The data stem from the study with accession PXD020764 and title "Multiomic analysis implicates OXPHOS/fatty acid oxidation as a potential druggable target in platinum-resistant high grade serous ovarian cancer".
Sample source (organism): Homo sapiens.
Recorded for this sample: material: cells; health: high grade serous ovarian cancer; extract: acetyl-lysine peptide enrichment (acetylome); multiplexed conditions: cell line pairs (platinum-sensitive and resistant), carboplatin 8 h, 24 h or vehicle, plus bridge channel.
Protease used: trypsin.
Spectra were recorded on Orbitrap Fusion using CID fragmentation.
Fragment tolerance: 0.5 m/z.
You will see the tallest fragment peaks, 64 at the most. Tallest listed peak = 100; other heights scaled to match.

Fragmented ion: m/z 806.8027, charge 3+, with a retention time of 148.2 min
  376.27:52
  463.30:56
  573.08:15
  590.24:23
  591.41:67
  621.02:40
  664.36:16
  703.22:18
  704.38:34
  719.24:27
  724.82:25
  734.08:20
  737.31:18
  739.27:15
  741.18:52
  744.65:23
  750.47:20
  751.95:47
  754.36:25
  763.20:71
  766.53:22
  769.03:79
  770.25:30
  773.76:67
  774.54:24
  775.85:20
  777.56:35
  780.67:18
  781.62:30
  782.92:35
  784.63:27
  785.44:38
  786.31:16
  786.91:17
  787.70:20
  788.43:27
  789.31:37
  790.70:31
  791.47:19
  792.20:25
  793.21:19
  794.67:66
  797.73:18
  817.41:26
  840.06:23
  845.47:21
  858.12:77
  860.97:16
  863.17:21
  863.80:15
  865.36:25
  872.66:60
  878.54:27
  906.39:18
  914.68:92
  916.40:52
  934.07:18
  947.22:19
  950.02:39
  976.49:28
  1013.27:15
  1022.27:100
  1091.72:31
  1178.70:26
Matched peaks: 376.27: y1 +K(tmt) | 463.30: y2 +S | 591.41: y3 +Q | 704.38: y4 +L | 817.41: y5 +L | 916.40: y6 +V | 621.02: y9++ +PGK(ac) | 664.36: y10++ +S | 750.47: b4 | 976.49: b6 +LL | 1091.72: b7 +D | 1178.70: b8 +S | 751.95: b11++ +PGK(ac) | 858.12: b13++ +VL | 914.68: b14++ +L | 1022.27: b16++ +QS | 845.47: b5-H2O | 1013.27: b16-H2O++
Suggested sequence: (tmt)-EVYELLDSPGK(ac)VLLQSK(tmt), probability 0.99
Mods: a TMT 6/10/11-plex tag on the N-terminus, acetylation on K11 and a TMT 6/10/11-plex tag on K17
Calculated mass: 2417.3823 Da
Mass error: +1.6 ppm
Matched intensity: 38%
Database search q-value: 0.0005
Source protein: Bifunctional phosphoribosylaminoimidazole carboxylase/phosphoribosylaminoimidazole succinocarboxamide synthetase (PAICS, P22234)